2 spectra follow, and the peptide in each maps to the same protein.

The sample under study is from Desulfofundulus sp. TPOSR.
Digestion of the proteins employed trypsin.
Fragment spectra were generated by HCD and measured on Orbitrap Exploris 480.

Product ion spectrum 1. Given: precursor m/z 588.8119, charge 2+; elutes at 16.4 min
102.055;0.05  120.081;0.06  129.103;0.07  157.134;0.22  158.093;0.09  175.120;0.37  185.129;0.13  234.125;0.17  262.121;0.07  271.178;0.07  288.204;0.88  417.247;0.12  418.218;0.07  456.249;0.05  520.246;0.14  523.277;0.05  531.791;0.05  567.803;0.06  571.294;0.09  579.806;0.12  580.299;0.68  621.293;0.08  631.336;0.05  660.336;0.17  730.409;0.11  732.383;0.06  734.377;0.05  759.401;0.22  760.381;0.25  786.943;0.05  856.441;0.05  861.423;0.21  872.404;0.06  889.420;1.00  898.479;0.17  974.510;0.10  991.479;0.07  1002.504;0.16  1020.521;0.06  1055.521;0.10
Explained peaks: imm. E 102.055 | imm. F 120.081 | y1-NH3 158.093 | y1 175.120 | a2 234.125 | b2 262.121 | y2-NH3 271.178 | y2 288.204 | y3 417.247 | b3 418.218 | y8-NH3++ 523.277 | y8++ 531.791 | p-H2O++ 579.806 | p-NH3++ 580.299 | b5 631.336 | y5 660.336 | a6 732.383 | y6 759.401 | b6 760.381 | a7 861.423 | b7-NH3 872.404 | b7 889.420 | y7-NH3 898.479 | a8 974.510 | b8 1002.504
Candidate: NFRVNEEIR
Chance of being right: 99%
Looks chimeric with: ALAGEITPEM(ox)K (2+, m/z 588.31): b2 185.129 | y4 520.246 | y5 621.293 | y6 734.377 | y9 991.479

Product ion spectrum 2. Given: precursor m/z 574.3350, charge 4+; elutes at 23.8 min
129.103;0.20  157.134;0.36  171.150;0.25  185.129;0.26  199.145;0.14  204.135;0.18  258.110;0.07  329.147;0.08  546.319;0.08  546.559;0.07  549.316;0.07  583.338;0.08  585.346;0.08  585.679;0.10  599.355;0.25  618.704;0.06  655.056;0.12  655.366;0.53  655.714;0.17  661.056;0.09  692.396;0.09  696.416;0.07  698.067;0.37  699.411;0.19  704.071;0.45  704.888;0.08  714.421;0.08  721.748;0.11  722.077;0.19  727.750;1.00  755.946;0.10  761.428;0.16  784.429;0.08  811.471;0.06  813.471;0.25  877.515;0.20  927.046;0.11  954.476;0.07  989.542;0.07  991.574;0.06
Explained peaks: y1-H2O 129.103 | a2 157.134 | b2 185.129 | y2 204.135 | int EQ 258.110 | int AEQ 329.147 | b10++ 549.316 | y15+++ 585.346 | y15+++ iso1 585.679 | y10++ 599.355 | y17+++ 661.056 | y12++ 699.411 | y18+++ 704.071 | y19+++ 727.750 | b7 784.429 | y14++ 813.471 | y15++ 877.515 | y16++ 927.046
Candidate: LAEQVKDLSIIERQPKLEGK
Chance of being right: 99%

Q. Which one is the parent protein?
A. Translation initiation factor IF-3 (infC, A0A1M6F777, Desulfofundulus thermosubterraneus).

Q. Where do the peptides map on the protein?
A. NFRVNEEIR (18-26), LAEQVKDLSIIERQPKLEGK (154-173).

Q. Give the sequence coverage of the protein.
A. Coverage by residue: 29 of 204 (14%).